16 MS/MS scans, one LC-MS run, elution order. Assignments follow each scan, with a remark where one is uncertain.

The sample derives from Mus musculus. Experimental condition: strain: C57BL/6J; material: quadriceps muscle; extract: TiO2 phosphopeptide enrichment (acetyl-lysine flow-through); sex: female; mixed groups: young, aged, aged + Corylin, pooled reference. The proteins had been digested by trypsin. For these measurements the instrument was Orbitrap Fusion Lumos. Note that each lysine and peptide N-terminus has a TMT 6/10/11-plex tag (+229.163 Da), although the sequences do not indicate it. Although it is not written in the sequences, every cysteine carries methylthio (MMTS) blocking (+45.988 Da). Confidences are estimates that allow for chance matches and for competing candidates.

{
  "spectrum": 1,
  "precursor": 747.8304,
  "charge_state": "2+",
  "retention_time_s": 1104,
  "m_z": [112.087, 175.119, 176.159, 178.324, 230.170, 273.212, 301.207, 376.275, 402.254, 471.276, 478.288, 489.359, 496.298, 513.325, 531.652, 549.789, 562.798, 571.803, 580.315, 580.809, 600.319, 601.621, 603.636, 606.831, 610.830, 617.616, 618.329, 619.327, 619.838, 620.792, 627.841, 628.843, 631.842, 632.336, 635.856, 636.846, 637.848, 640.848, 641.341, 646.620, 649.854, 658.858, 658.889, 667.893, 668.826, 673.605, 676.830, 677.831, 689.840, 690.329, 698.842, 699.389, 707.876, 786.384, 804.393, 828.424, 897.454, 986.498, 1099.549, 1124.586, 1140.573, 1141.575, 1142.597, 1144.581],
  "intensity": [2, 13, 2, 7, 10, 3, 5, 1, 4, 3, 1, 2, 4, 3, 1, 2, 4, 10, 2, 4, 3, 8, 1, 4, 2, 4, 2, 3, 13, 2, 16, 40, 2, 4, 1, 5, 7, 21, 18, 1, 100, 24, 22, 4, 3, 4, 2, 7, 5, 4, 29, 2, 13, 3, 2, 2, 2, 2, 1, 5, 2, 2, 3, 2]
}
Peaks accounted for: y1 +R at 175.119; b1 +A at 301.207; b2 +T at 402.254; y4-H3PO4 at 513.325; y6-H3PO4 at 699.389; y7-H3PO4 at 828.424; b3-H3PO4 at 471.276; b4-H3PO4 at 600.319; b6-H3PO4 at 786.384; a1 at 273.212; precursor-H3PO4++ at 698.842; R-NH3 immonium at 112.087; cleaved tag at 230.170
Potential peptides:
1. ATS[Phospho]EGES[Phospho]LRR	highly likely, 90%

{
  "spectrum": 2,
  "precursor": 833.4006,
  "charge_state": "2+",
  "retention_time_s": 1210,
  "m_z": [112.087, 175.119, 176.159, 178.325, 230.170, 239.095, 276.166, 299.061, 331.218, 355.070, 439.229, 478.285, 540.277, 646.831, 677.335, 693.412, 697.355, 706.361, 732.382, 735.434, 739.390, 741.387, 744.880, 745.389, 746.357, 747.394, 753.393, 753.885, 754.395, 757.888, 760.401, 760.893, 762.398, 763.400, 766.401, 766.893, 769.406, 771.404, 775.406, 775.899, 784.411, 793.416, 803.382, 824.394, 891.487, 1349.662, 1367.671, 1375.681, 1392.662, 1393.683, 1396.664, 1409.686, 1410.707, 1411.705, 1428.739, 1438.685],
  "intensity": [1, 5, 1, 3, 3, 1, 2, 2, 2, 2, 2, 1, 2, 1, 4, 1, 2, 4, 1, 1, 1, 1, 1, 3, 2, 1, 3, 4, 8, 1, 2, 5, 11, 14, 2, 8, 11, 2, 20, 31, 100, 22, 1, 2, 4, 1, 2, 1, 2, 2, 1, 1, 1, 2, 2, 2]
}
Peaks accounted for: y1 +R at 175.119; y2 +T at 276.166; y3 +Y at 439.229; y4 +T at 540.277; y5 +H at 677.335; b1 +T at 331.218; b2 +F at 478.285; b4 +TR at 735.434; b6-H3PO4 at 891.487; b9-H3PO4++ at 646.831; b10-H3PO4++ at 697.355; precursor-H3PO4++ at 784.411; precursor-H2O++ at 824.394; R-NH3 immonium at 112.087; cleaved tag at 230.170
Potential peptides:
1. TFTRS[Phospho]SHTYTR	about even, 50%
2. TFTRSS[Phospho]HTYTR	about even, 45%
The site of the modification is ambiguous.

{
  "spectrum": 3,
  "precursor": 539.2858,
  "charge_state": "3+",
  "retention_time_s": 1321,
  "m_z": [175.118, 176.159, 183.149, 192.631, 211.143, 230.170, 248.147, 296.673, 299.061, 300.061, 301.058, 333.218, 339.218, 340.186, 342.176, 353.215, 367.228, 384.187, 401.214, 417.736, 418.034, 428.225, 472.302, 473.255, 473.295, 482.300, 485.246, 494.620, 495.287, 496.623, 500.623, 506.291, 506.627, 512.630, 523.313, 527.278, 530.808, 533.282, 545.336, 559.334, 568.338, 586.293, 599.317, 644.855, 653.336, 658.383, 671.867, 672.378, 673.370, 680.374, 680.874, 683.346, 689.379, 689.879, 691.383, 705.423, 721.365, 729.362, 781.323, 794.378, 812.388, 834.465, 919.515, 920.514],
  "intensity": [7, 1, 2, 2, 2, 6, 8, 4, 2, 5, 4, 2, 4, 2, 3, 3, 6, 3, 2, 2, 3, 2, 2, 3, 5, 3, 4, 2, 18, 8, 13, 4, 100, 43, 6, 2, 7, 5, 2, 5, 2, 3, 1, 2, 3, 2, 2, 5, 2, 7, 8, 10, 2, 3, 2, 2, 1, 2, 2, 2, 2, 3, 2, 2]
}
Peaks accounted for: y1 +R at 175.118; y3 +PE at 401.214; y7++ at 523.313; b9++ at 721.365; y3-NH3 at 384.187; b3-H3PO4 at 473.255; b5-H3PO4++ at 472.302; b7-H3PO4++ at 559.334; b7-H2O++ at 599.317; b9-H3PO4++ at 672.378; precursor-H3PO4+++ at 506.627; precursor-H2O+++ at 533.282; cleaved tag at 230.170
Potential peptides:
1. S[Phospho]SSLKSSPER	about even, 45%
2. SSS[Phospho]LKSSPER	less likely, 25%
3. SS[Phospho]SLKSSPER	less likely, 20%
The site of the modification is ambiguous.

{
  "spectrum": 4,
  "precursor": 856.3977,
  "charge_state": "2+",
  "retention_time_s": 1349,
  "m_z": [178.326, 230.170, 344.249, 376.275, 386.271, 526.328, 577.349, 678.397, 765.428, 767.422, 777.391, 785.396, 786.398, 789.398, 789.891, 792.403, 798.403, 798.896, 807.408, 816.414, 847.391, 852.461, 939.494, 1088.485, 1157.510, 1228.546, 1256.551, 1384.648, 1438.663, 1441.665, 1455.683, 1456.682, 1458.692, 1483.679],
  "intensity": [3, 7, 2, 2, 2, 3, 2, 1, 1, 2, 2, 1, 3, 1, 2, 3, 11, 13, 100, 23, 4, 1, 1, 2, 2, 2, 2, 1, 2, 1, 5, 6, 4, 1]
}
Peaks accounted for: y1 +K at 376.275; y4 +GGS at 577.349; y5 +T at 678.397; y6 +S at 765.428; y7 +S at 852.461; y8 +S at 939.494; y9 +C at 1088.485; b1 +R at 386.271; y10-H3PO4 at 1157.510; y11-H3PO4 at 1228.546; b3-H3PO4 at 526.328; precursor-H3PO4++ at 807.408; precursor-H2O++ at 847.391; cleaved tag at 230.170
Potential peptides:
1. RAS[Phospho]CSSSTGGSK	almost certain, 98%

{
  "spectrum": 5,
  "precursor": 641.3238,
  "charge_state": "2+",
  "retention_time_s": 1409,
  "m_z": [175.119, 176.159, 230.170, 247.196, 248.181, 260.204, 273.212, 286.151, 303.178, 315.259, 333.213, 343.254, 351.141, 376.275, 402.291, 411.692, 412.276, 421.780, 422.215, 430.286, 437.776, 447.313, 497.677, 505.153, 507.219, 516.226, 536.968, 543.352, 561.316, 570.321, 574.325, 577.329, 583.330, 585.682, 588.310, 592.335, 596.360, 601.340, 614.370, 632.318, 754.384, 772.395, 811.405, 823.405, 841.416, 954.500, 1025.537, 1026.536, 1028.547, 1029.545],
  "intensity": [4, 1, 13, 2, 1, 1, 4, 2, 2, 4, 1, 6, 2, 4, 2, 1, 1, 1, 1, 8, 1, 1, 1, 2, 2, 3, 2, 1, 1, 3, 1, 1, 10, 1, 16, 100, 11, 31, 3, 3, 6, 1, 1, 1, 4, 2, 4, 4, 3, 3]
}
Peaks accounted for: y1 +R at 175.119; y2 +Q at 303.178; y5 +PTS at 588.310; b1 +L at 343.254; b2 +S at 430.286; y2-NH3 at 286.151; y7-H3PO4 at 754.384; y8-H3PO4 at 841.416; b2-H2O at 412.276; b4-H3PO4 at 596.360; a1 at 315.259; a2 at 402.291; precursor-H3PO4++ at 592.335; precursor-H2O++ at 632.318; cleaved tag at 230.170
Potential peptides:
1. LSPS[Phospho]PTSQR	highly likely, 85%
2. LS[Phospho]PSPTSQR	less likely, 5%
The site of the modification is ambiguous.

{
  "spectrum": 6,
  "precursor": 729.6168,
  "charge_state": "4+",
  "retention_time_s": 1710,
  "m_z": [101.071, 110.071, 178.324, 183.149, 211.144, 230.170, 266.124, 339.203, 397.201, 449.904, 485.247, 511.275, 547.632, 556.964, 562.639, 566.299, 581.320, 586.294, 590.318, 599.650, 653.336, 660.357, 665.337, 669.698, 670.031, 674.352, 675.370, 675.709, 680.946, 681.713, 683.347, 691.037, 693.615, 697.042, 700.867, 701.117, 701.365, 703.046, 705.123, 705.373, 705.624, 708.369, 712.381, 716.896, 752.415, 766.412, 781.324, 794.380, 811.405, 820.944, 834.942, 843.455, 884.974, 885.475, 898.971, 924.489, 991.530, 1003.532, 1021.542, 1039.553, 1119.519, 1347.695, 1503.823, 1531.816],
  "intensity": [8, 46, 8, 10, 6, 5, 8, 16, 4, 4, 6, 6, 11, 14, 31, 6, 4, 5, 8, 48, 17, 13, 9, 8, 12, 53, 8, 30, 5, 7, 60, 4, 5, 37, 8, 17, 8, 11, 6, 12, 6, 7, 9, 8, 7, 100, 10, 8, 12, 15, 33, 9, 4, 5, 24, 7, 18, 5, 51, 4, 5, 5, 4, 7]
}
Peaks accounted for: y7 at 781.324; y10 +PLQ at 1119.519; b8++ at 581.320; b10 +GE at 1347.695; b10++ at 674.352; b10+++ at 449.904; b12 +IA at 1531.816; b12++ at 766.412; b12+++ at 511.275; b13++ +H at 834.942; b13+++ at 556.964; b14++ +Q at 898.971; b14+++ at 599.650; b16+++ +PL at 669.698; b17+++ +Q at 712.381; y5-H3PO4 at 485.247; y6-H3PO4 at 586.294; y7-H3PO4 at 683.347; y8-H3PO4 at 811.405; y9-H3PO4 at 924.489; y10-H3PO4 at 1021.542; a12 at 1503.823; precursor-H3PO4++++ at 705.123; int PL-CO at 183.149; int PL at 211.144; int HQ at 266.124; int QPL at 339.203; Q immonium at 101.071; H immonium at 110.071; cleaved tag at 230.170; b16+++ isotope at 670.031; precursor-H3PO4++++ isotope at 705.373; precursor-H3PO4++++ 2nd isotope at 705.624
Potential peptides:
1. QGHREPVQGEIAHQPLQPTGPS[Phospho]SR	about even, 50%
2. QGHREPVQGEIAHQPLQPTGPSS[Phospho]R	less likely, 35%
The site of the modification is ambiguous.

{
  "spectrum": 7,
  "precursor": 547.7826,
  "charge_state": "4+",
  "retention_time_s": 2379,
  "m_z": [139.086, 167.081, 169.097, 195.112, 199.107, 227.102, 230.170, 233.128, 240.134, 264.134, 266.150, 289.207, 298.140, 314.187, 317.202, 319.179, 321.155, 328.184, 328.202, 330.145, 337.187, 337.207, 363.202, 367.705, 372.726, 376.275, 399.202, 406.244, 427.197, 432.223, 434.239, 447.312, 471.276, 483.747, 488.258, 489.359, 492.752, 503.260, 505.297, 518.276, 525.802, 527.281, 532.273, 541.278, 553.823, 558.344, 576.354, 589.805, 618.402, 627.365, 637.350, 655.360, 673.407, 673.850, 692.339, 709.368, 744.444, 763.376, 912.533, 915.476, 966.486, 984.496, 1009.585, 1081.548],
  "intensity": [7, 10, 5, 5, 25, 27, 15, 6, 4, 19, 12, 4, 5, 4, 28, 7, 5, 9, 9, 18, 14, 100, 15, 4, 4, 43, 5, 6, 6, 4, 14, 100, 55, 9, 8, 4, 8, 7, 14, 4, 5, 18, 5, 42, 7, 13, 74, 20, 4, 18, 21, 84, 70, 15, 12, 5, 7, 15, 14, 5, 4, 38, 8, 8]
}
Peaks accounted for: y1 +K at 376.275; y2 +A at 447.312; y3 +E at 576.354; y4 +P at 673.407; y4++ at 337.207; y5 +A at 744.444; y5++ at 372.726; y7 +PA at 912.533; y8 +P at 1009.585; y8++ at 505.297; y9++ +P at 553.823; b1 +S at 317.202; b3 +PG at 471.276; b5 +PS at 655.360; b7 +PY at 915.476; y3-H2O at 558.344; y4-H2O++ at 328.202; b5-H2O at 637.350; b8-H3PO4 at 984.496; b9-H3PO4 at 1081.548; a1 at 289.207; a5 at 627.365; int PA at 169.097; int PP at 195.112; int PE-CO at 199.107; int PE at 227.102; int PAA at 240.134; int PPA at 266.150; int APE at 298.140; int PPAA at 337.187; int PPPA at 363.202; int PPPAA at 434.239; cleaved tag at 230.170
Potential peptides:
1. SPGPSPYS[Phospho]PPPAAPEAK	almost certain, 98%

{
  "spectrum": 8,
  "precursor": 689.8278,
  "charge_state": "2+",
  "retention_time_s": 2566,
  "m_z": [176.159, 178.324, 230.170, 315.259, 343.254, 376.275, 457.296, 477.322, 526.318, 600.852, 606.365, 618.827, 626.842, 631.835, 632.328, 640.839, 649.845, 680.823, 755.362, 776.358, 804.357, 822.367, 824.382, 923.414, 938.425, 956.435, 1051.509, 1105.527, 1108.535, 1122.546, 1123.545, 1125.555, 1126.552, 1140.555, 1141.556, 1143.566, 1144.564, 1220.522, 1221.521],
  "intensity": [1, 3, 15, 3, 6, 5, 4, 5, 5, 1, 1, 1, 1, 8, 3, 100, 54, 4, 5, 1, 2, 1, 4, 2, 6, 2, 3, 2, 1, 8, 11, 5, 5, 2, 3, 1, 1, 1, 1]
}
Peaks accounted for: y1 +K at 376.275; y2 +T at 477.322; y3 +E at 606.365; y4 +C at 755.362; b1 +L at 343.254; b2 +N at 457.296; y5-H3PO4 at 824.382; y6-H3PO4 at 938.425; b3-H3PO4 at 526.318; b5-H3PO4 at 804.357; a1 at 315.259; precursor-H3PO4++ at 640.839; precursor-H2O++ at 680.823; cleaved tag at 230.170
Potential peptides:
1. LNS[Phospho]CETK	almost certain, 99%

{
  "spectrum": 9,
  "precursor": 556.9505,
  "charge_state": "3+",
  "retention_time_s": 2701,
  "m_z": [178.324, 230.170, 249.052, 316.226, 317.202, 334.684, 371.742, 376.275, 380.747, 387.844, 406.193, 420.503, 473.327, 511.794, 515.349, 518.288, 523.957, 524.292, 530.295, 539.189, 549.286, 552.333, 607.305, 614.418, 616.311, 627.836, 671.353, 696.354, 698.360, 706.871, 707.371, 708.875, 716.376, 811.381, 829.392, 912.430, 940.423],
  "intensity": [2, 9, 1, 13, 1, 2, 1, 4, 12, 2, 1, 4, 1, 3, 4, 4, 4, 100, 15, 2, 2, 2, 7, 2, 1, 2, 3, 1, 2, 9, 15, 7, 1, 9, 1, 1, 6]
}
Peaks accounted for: y1 +K at 376.275; y3++ +VR at 316.226; y4++ +E at 380.747; y6++ +FD at 511.794; b1 +S at 317.202; y2-NH3 at 515.349; y3-NH3 at 614.418; y4-H2O++ at 371.742; y8-H3PO4++ at 627.836; b3-H3PO4 at 549.286; b4-H3PO4 at 696.354; b5-H3PO4 at 811.381; b6-H3PO4 at 940.423; precursor-H3PO4+++ at 524.292; cleaved tag at 230.170
Potential peptides:
1. SYS[Phospho]FDEVRK	almost certain, 98%

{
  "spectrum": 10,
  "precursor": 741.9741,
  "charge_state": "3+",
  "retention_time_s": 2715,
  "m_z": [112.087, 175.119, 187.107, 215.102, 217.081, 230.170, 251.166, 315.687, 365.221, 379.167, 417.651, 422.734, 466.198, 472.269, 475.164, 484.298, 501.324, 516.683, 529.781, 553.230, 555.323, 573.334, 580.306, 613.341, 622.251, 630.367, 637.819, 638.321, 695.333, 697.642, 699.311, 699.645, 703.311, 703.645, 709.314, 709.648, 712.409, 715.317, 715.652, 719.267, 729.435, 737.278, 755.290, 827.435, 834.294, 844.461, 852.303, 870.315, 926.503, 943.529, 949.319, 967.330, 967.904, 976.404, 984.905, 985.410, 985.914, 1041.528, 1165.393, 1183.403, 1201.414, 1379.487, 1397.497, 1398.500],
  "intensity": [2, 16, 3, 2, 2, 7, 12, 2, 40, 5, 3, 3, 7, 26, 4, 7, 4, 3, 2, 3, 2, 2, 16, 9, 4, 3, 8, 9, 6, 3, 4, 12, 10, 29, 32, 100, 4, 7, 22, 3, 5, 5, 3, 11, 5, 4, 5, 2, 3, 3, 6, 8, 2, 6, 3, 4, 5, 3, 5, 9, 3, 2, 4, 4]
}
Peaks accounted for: y1 +R at 175.119; y4 +GLR at 501.324; y4++ at 251.166; y5 +E at 630.367; y5++ at 315.687; y6 +V at 729.435; y6++ at 365.221; y7 +D at 844.461; y7++ at 422.734; y8 +V at 943.529; y8++ at 472.269; y9++ +D at 529.781; y10++ +T at 580.306; y11++ +D at 637.819; y12++ +D at 695.333; b1 +C at 379.167; b2 +S at 466.198; b3 +S at 553.230; y4-NH3 at 484.298; y5-NH3 at 613.341; y6-NH3 at 712.409; y7-NH3 at 827.435; y8-NH3 at 926.503; y9-NH3 at 1041.528; b4-H3PO4 at 622.251; b5-H3PO4 at 737.278; b6-H3PO4 at 852.303; b7-H3PO4 at 967.330; b9-H3PO4 at 1183.403; b11-H3PO4 at 1397.497; b16-H3PO4++ at 976.404; precursor-H3PO4+++ at 709.314; int DV-CO at 187.107; int DV at 215.102; int DT at 217.081; R-NH3 immonium at 112.087; cleaved tag at 230.170; y11++ isotope at 638.321; b11-H3PO4 isotope at 1398.500
Potential peptides:
1. CSSS[Phospho]DDDTDVDVEGLRR	highly likely, 95%

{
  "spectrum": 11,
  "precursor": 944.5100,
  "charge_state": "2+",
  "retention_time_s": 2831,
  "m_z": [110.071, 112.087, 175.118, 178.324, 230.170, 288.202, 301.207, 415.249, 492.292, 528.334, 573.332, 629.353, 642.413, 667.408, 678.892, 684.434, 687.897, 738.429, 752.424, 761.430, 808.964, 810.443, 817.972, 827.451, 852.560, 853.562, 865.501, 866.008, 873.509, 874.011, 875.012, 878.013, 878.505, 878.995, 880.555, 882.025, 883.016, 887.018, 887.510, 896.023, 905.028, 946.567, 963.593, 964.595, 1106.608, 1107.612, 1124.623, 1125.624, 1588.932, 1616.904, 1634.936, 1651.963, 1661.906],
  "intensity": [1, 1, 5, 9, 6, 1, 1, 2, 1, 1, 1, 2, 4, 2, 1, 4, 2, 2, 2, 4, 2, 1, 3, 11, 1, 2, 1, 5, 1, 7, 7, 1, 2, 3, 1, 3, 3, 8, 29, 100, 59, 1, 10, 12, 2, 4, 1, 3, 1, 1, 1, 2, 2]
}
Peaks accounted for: y1 +R at 175.118; y2 +L at 288.202; y4 +GF at 492.292; y5 +H at 629.353; y7 +PT at 827.451; b1 +A at 301.207; b2 +N at 415.249; b3 +L at 528.334; b4 +R at 684.434; b6 +PV at 880.555; y10-H3PO4 at 1106.608; b4-NH3 at 667.408; b7-H3PO4 at 963.593; a6 at 852.560; H immonium at 110.071; R-NH3 immonium at 112.087; cleaved tag at 230.170; a6 isotope at 853.562; b7-H3PO4 isotope at 964.595
Potential peptides:
1. ANLRPVT[Phospho]PTHGFLR	highly likely, 90%

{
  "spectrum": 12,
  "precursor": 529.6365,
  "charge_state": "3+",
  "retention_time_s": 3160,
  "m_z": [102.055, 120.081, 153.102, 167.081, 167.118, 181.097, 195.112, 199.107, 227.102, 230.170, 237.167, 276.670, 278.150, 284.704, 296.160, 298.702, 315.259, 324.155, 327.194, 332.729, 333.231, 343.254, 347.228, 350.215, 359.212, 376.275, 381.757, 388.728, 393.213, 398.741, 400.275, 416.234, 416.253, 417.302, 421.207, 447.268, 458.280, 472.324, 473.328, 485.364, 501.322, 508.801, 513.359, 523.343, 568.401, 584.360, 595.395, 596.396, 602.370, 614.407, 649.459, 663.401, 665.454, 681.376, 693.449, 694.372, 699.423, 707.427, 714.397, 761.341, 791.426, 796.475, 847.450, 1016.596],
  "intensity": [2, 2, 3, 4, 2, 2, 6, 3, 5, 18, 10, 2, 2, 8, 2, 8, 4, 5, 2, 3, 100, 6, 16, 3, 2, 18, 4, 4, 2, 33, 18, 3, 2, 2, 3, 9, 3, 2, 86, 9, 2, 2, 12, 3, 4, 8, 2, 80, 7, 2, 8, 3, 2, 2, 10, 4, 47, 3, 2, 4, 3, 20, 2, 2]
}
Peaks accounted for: y1 +K at 376.275; y2 +P at 473.328; y2++ at 237.167; y3 +E at 602.370; y4 +P at 699.423; y4++ at 350.215; y5 +P at 796.475; y5++ at 398.741; y6++ +P at 447.268; b1 +L at 343.254; b2 +G at 400.275; b3 +L at 513.359; b4 +T[Phospho] at 694.372; b5 +P at 791.426; y3-H2O at 584.360; b4-H3PO4 at 596.396; b5-H3PO4 at 693.449; b8-H3PO4 at 1016.596; a1 at 315.259; a3 at 485.364; int PP-CO at 167.118; int PP at 195.112; int PE-CO at 199.107; int PE at 227.102; int PPE at 324.155; int PPPE at 421.207; E immonium at 102.055; cleaved tag at 230.170
Potential peptides:
1. LGLT[Phospho]PPPEPK	almost certain, 99%

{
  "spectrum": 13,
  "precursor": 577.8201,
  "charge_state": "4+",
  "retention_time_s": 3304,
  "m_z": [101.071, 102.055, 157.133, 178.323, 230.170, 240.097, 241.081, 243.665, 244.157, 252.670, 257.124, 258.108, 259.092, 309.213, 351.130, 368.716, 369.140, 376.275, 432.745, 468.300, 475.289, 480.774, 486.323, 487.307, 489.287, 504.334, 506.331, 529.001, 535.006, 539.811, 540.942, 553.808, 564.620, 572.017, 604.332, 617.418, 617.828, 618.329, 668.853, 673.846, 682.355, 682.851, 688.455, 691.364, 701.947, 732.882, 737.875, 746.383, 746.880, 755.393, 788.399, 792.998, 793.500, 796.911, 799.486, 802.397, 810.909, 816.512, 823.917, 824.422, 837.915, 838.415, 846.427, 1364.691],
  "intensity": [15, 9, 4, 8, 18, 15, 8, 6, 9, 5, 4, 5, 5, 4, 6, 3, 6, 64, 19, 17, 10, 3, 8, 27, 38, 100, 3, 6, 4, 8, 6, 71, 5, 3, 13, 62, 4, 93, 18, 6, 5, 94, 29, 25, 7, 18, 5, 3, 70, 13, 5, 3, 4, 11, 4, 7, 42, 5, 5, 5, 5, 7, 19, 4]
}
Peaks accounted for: y1 +K at 376.275; y2 +Q at 504.334; y2++ at 252.670; y3 +L at 617.418; y3++ at 309.213; y4 +A at 688.455; y5 +Q at 816.512; b2++ +CK at 368.716; b3++ +Q at 432.745; b4++ +L at 489.287; b5++ +E at 553.808; b6++ +E at 618.329; b7 +E at 1364.691; b7++ at 682.851; b8++ +Q at 746.880; b9++ +Q at 810.909; b10++ +A at 846.427; y2-H2O at 486.323; y2-NH3 at 487.307; y2-NH3++ at 244.157; y5-NH3 at 799.486; b4-NH3++ at 480.774; b7-H2O++ at 673.846; b8-H2O++ at 737.875; b9-NH3++ at 802.397; b10-NH3++ at 837.915; int EQ-H2O at 240.097; int EE-H2O at 241.081; int QQ at 257.124; int EQ at 258.108; int EE at 259.092; Q immonium at 101.071; E immonium at 102.055; cleaved tag at 230.170; b10-NH3++ isotope at 838.415
Potential peptides:
1. CKQLEEEQQALQK	almost certain, 99%

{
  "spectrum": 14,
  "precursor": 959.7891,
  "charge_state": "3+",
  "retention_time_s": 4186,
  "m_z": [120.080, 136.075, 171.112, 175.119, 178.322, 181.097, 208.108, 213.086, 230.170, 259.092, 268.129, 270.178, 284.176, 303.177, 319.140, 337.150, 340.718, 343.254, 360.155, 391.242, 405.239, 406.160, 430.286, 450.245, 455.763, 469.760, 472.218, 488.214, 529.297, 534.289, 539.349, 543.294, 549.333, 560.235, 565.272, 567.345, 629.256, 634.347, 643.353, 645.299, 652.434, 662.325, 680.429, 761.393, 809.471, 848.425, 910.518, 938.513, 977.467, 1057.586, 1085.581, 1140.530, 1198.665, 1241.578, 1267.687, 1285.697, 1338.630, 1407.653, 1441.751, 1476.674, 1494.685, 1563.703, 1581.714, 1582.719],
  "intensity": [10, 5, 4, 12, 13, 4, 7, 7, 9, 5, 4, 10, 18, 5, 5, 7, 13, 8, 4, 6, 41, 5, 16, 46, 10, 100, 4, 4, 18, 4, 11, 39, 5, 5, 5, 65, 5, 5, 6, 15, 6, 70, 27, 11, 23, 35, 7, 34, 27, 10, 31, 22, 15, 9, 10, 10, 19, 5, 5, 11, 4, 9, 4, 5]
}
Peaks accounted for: y1 +R at 175.119; y2 +Q at 303.177; y3 +F at 450.245; y4 +D at 565.272; y5 +P at 662.325; y6 +V at 761.393; y7 +S at 848.425; y8 +E at 977.467; y9 +Y at 1140.530; y10 +T at 1241.578; y11 +P at 1338.630; b1 +L at 343.254; b2 +S at 430.286; b3 +H at 567.345; b3++ at 284.176; b4 +I at 680.429; b4++ at 340.718; b5 +E at 809.471; b5++ at 405.239; b6 +E at 938.513; b6++ at 469.760; b7 +F at 1085.581; b7++ at 543.294; b8 +I at 1198.665; b9 +S at 1285.697; b9++ at 643.353; y5-NH3 at 645.299; y12-H3PO4 at 1407.653; y13-H3PO4 at 1494.685; y14-H3PO4 at 1581.714; b3-H2O at 549.333; b7-H2O++ at 534.289; b9-H2O at 1267.687; b9-H2O++ at 634.347; b11-H3PO4 at 1441.751; a3 at 539.349; a4 at 652.434; a6 at 910.518; a7 at 1057.586; int PD at 213.086; int EE at 259.092; int PDF at 360.155; int EEF at 406.160; int PDFQ at 488.214; F immonium at 120.080; Y immonium at 136.075; cleaved tag at 230.170; y14-H3PO4 isotope at 1582.719
Potential peptides:
1. LSHIEEFISSS[Phospho]PTYESVPDFQR	highly likely, 90%
2. LSHIEEFISS[Phospho]SPTYESVPDFQR	less likely, 5%
The site of the modification is ambiguous.

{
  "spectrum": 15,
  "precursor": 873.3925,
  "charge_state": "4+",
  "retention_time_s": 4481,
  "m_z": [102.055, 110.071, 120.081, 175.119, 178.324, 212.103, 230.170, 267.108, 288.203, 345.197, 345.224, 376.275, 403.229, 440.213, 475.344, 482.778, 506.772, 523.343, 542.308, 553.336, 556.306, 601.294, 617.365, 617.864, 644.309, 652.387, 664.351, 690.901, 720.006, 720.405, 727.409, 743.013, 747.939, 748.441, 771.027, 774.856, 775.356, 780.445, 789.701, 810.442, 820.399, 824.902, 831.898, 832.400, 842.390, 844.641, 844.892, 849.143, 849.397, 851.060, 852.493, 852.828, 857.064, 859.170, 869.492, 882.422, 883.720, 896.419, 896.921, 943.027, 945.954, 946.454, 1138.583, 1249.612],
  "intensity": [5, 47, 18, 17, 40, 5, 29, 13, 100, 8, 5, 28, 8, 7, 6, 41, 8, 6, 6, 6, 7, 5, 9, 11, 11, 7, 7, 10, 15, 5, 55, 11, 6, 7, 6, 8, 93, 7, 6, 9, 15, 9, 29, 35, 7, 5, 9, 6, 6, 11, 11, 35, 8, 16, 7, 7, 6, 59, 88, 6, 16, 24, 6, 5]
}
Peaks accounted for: y1 +R at 175.119; y2 +I at 288.203; y3 +D at 403.229; y6 +PNI at 727.409; b1 +D at 345.197; b4++ +KFD at 482.778; b7++ +SCS at 644.309; b9++ +FD at 775.356; b10++ +L at 831.898; b11++ +E at 896.419; b12++ +V at 945.954; y7-H3PO4 at 810.442; int PN at 212.103; int HE at 267.108; int PNID at 440.213; E immonium at 102.055; H immonium at 110.071; F immonium at 120.081; cleaved tag at 230.170; b10++ isotope at 832.400; b11++ isotope at 896.921; b12++ isotope at 946.454
Potential peptides:
1. DKFDSCSFDLEVHES[Phospho]TGTT[Phospho]PNIDIR	about even, 45%
2. DKFDSCSFDLEVHESTGT[Phospho]T[Phospho]PNIDIR	less likely, 25%
3. DKFDSCSFDLEVHEST[Phospho]GTT[Phospho]PNIDIR	less likely, 20%
The site of the modification is ambiguous.

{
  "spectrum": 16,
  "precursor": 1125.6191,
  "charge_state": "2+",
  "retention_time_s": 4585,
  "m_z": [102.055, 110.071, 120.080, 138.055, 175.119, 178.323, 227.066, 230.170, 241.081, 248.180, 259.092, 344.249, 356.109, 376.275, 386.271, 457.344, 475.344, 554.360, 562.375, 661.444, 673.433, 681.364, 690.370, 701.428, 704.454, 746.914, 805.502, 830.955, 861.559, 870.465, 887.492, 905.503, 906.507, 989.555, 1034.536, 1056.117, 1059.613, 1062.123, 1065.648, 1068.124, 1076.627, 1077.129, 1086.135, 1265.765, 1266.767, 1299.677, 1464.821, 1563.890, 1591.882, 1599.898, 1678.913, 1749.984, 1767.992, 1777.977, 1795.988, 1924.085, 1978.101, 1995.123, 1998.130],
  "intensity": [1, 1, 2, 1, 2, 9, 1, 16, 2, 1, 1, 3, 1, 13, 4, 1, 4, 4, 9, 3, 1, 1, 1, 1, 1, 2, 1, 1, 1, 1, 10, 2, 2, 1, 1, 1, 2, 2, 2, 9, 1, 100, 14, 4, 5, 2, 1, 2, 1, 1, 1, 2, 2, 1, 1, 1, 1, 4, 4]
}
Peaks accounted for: y1 +K at 376.275; y2 +V at 475.344; y3 +S at 562.375; y4 +V at 661.444; y6 +SL at 861.559; y8 +GF at 1065.648; y10 +SL at 1265.765; b1 +R at 386.271; b3-H3PO4 at 554.360; b4-H3PO4 at 701.428; b6-H3PO4 at 887.492; a2 at 457.344; precursor-H3PO4++ at 1076.627; F immonium at 120.080; cleaved tag at 230.170; y10 isotope at 1266.767
Potential peptides:
1. RVS[Phospho]FADSLGFSLVSVK	highly likely, 85%
2. RVSFADS[Phospho]LGFSLVSVK	less likely, 10%
The site of the modification is ambiguous.